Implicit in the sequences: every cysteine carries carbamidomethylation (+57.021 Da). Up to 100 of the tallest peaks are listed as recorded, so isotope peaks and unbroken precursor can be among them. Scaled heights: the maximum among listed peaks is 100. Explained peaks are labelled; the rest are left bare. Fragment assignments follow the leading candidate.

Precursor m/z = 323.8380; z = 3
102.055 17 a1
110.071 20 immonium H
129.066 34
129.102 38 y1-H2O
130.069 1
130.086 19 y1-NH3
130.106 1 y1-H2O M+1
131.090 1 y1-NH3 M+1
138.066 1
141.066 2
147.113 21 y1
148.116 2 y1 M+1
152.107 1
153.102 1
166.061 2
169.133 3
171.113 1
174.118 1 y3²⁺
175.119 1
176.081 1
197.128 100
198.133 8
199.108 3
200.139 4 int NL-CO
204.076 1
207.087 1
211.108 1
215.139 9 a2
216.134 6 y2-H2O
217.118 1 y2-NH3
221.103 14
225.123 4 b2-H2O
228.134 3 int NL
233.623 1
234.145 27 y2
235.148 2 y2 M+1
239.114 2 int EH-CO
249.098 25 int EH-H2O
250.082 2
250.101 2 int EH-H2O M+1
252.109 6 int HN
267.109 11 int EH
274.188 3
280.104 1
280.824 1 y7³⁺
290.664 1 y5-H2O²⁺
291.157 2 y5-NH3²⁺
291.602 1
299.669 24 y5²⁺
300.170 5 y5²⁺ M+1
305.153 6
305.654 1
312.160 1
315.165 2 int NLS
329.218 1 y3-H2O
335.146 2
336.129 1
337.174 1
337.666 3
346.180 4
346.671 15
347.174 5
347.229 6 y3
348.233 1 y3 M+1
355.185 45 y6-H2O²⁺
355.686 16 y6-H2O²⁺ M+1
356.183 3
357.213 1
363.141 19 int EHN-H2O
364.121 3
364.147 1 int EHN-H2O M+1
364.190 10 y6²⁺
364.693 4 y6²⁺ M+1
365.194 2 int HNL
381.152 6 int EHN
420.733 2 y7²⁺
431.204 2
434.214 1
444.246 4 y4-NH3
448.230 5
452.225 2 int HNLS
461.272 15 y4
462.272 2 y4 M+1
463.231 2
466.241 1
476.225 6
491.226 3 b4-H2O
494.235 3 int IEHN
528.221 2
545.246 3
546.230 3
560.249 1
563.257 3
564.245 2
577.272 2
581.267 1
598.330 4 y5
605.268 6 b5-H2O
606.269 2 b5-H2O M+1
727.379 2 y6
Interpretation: EIEHNLSK (0.99)
Molecular formula: C41H68N12O15
Mass error: -0.6 ppm
Matched intensity: 61%
Backbone bonds with an ion: 7 of 7
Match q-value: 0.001
Source protein: DNA repair protein RAD50 (RAD50, Q92878)
Neutral mass: 968.492 Da
Residues whose order the peaks leave open: none

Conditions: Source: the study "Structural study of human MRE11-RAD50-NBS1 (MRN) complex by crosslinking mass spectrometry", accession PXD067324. Species: Homo sapiens. Experimental condition: material: purified recombinant MRN complex with ATM and DNA; strain: Expi293F (expression host); treatment: BS3 crosslinking with 80 bp dsDNA, ATP and ATM; extract: in-gel trypsin digest. Enzyme: trypsin. Source instrument: Orbitrap Exploris 480. Fragment m/z values are singly charged equivalents where a charge could be assigned, and as recorded otherwise.